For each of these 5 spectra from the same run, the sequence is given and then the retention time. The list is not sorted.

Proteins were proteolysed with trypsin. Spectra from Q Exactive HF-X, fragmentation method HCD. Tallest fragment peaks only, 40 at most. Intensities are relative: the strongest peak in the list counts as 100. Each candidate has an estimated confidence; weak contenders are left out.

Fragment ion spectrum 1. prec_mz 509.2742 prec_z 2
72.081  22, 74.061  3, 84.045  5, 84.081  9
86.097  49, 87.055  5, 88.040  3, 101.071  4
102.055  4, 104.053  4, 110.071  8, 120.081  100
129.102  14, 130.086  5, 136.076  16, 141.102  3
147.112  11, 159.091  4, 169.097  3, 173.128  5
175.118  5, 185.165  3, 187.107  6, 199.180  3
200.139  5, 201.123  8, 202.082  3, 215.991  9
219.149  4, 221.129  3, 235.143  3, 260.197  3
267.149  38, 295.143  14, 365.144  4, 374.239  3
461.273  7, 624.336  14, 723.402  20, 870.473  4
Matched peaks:
147.112: y1 +K
260.197: y2 +L
374.239: y3 +N
461.273: y4 +S
624.336: y5 +Y
723.402: y6 +V
870.473: y7 +F
295.143: b2 +FF
129.102: y1-18
130.086: y1-17
267.149: a2
202.082: SN internal
365.144: YSN internal
72.081: Imm-V
84.081: Imm-K-17
86.097: Imm-L/I
87.055: Imm-N
120.081: Imm-F
136.076: Imm-Y
Ranked matches:
* FFVYSNLK, firm, 99%
RT: 61.2 min

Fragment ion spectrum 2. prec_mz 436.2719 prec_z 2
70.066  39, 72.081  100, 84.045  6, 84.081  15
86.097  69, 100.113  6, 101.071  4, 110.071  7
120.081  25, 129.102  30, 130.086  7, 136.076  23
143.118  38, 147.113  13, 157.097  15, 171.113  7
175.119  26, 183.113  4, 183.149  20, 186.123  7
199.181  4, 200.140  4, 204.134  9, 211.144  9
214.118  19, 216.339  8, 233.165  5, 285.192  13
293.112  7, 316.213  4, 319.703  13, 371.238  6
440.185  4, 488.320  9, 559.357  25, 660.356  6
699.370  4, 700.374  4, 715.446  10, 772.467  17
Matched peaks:
175.119: y1 +R
488.320: y4 +SLI
559.357: y5 +A
715.446: y7 +GV
772.467: y8 +G
157.097: b2 +VG
214.118: b3 +G
129.102: a2
186.123: a3
143.118: VA-28 internal
171.113: VA internal
72.081: Imm-V
86.097: Imm-L/I
Ranked matches:
* VGGVASLIR, firm, 99%
RT: 54.9 min

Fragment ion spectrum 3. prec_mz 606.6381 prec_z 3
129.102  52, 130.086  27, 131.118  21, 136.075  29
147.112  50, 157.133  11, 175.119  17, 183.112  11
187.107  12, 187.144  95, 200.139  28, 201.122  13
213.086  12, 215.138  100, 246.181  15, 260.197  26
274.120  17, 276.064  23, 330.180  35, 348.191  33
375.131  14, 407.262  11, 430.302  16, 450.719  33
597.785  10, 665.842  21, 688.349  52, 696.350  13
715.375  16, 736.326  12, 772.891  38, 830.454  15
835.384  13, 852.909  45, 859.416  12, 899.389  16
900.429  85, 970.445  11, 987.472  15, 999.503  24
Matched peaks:
147.112: y1 +K
246.181: y2 +V
430.302: y4 +LA
830.454: y8
665.842: y13(2+)
715.375: y14(2+) +V
772.891: y15(2+) +D
852.909: y16(2+) +C[Carbamidomethyl]
274.120: b2 +IC[Carbamidomethyl]
129.102: y1-18
130.086: y1-17
375.131: C[Carbamidomethyl]DV internal
Ranked matches:
* IC[Carbamidomethyl]DVAEGDKADVDLAVK, firm, 99%
RT: 51.0 min

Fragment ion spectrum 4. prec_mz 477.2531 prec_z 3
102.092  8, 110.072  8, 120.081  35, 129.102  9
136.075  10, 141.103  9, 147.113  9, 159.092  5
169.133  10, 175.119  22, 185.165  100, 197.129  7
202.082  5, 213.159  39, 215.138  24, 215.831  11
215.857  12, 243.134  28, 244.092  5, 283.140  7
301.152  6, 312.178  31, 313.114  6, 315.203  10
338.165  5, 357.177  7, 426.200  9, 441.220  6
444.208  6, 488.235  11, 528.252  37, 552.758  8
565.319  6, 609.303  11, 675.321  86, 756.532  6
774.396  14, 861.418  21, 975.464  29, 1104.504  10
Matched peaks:
175.119: y1 +R
312.178: y2 +H
441.220: y3 +E
528.252: y4 +S
675.321: y5 +F
338.165: y5(2+)
774.396: y6 +V
861.418: y7 +S
975.464: y8 +N
488.235: y8(2+)
1104.504: y9 +E
552.758: y9(2+)
609.303: y10(2+) +L
213.159: b2 +IV
185.165: a2
202.082: NS internal
215.138: LE-28 internal
243.134: LE internal
244.092: EN internal
283.140: NSV-18 internal
301.152: NSV internal
357.177: LEN internal
444.208: LENS internal
110.072: Imm-H
120.081: Imm-F
Ranked matches:
* IVLENSVFSEHR, firm, 99%
RT: 56.3 min

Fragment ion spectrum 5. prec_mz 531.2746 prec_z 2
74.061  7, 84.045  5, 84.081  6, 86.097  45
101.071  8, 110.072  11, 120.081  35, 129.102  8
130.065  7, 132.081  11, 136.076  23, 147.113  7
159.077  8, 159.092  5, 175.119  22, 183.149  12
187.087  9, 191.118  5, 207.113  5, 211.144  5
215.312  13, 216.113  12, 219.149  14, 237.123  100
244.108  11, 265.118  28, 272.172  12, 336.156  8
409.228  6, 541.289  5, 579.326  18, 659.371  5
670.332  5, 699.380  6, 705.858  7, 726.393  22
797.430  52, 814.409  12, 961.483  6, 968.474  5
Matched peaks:
175.119: y1 +R
579.326: y5
726.393: y6 +F
797.430: y7 +A
265.118: b2 +TY
336.156: b3 +A
74.061: a1
237.123: a2
86.097: Imm-L/I
120.081: Imm-F
136.076: Imm-Y
Ranked matches:
* TYAFSGFLR, good, 95%
RT: 71.4 min